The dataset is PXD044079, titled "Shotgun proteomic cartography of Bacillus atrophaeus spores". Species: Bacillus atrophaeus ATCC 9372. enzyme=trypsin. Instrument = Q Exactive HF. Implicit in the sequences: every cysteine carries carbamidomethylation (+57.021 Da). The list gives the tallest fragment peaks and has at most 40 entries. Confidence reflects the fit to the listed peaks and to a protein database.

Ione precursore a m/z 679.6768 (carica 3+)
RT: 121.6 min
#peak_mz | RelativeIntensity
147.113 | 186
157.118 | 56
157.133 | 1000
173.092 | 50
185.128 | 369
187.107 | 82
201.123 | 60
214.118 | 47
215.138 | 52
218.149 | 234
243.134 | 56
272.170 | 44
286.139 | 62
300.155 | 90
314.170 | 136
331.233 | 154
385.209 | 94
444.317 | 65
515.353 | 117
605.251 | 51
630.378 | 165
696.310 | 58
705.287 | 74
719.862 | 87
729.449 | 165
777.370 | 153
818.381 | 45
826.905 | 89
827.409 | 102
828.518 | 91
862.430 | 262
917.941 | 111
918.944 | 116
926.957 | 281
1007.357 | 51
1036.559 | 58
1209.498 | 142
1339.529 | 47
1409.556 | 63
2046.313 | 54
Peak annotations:
* 147.113 = y1
* 157.133 = a2
* 185.128 = b2
* 201.123 = y2-NH3
* 215.138 = IE-CO internal
* 218.149 = y2
* 243.134 = IE internal
* 286.139 = AVD internal
* 300.155 = EAV internal
* 314.170 = b3
* 331.233 = y3
* 385.209 = b4
* 444.317 = y4
* 515.353 = y5
* 630.378 = y6
* 719.862 = y13(2+)
* 729.449 = y7
* 777.370 = y14(2+)
* 826.905 = y15(2+)
* 827.409 = y15(2+) 13C
* 828.518 = y8
* 862.430 = y16(2+)
* 917.941 = y17-H2O(2+)
* 926.957 = y17(2+)
* 1036.559 = y10
* 1209.498 = b11
Candidate: AIEAVDECLGEVVDAIIAK + a sodium ion in place of a proton (+21.982 Da) (site open) [0.90]
Source protein: 2,3-bisphosphoglycerate-independent phosphoglycerate mutase (gpmI, A0ABN3ZDW6); Precursor neutral mass: 2036.009 Da